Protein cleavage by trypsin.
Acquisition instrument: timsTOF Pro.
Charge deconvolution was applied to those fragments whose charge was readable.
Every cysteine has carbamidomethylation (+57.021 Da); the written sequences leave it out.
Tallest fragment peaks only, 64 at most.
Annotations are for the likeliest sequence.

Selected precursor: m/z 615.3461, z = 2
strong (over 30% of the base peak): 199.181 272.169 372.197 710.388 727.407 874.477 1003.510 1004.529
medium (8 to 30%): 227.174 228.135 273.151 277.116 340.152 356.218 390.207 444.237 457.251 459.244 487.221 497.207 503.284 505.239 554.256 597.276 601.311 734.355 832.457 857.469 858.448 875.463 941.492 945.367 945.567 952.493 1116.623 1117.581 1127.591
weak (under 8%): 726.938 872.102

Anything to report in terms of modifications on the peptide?
No.

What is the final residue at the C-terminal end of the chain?
Arginine, i.e. R.

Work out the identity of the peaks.
272.169,y2
727.407,y6
874.477,y7
1003.510,y8
1116.623,y9
227.174,b2
356.218,b3
503.284,b4
710.388,y6-NH3
941.492,b8-NH3
199.181,a2
228.135,internal LN
277.116,internal EF

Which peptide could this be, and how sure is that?
- LLEFLNLDPR (very high, 99%)